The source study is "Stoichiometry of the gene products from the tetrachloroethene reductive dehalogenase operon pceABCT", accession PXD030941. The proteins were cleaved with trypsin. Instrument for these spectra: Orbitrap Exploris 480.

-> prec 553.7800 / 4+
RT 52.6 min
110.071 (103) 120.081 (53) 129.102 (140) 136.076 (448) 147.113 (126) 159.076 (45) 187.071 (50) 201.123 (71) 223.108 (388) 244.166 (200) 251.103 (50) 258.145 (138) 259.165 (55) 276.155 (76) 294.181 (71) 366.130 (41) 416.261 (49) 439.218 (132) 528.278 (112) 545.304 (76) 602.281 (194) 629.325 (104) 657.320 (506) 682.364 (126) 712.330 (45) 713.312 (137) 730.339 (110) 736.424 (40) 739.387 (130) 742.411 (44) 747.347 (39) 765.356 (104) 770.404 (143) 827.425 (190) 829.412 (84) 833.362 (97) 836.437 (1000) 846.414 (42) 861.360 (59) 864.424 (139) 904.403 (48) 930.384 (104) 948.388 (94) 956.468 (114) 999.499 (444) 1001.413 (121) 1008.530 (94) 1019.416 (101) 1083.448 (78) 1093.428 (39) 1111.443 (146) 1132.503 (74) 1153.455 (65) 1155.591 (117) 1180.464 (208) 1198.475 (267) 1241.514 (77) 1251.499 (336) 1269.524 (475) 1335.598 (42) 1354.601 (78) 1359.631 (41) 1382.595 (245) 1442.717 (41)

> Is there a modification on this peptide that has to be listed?
None.

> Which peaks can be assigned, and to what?
416.26 -> y4, 545.30 -> y5 +E, 682.36 -> y6 +H, 739.39 -> y7 +G, 836.44 -> y8 +P, 999.50 -> y9 +Y, 1155.59 -> y11 +GV, 528.28 -> b4, 657.32 -> b5 +E, 770.40 -> b6 +L, 827.43 -> b7 +G, 956.47 -> b8 +E, 1359.63 -> b12-NH3, 629.33 -> a5, 742.41 -> a6, 258.15 -> int TGV, 110.07 -> immonium H, 136.08 -> immonium Y

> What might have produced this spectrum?
  RIEEELGETGVYPGHEALGR	99%